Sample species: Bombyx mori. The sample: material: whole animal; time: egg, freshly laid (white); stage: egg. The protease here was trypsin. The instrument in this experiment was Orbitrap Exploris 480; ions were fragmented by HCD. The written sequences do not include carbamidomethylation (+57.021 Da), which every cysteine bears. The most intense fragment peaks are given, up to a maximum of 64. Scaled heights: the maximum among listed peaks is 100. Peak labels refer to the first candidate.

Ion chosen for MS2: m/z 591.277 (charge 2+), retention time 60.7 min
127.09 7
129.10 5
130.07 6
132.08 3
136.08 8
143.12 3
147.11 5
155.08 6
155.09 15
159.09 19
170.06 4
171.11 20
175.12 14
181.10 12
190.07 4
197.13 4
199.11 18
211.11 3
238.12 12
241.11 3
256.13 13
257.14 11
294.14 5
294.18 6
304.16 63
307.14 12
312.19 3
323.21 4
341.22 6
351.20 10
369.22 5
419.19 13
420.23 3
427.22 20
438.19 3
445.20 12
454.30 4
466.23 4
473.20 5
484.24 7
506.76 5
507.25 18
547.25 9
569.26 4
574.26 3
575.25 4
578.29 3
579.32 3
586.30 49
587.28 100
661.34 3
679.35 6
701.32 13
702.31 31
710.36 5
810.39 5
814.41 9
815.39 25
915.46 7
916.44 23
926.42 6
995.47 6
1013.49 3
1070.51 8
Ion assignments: 147.11 [y1 +K]; 420.23 [y3 +CL]; 507.25 [y4 +S]; 578.29 [y5 +A]; 679.35 [y6 +T]; 810.39 [y7 +M]; 995.47 [y9 +GQ]; 129.10 [y1-H2O]; 661.34 [y6-H2O]; 159.09 [W immonium]
Proposed peptide: WGQMTASCLK
Est. probability: 90%
Modified residues: only the fixed ones | Molecular formula: C50H80N14O15S2 | Intensity explained: 10% | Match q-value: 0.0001 | Protein match: palmitoyl-protein hydrolase (692950, Q2F5Q1) | Residues: 173-182 | Order taken from the database: G2-Q3, C8-L9
Probably co-isolated: LGPTLDPANER (2+), giving 171.11 [b2]; 175.12 [y1]; 304.16 [y2]; 369.22 [b4]; 586.30 [y5]; 701.32 [y6]; 814.41 [y7]; 915.46 [y8]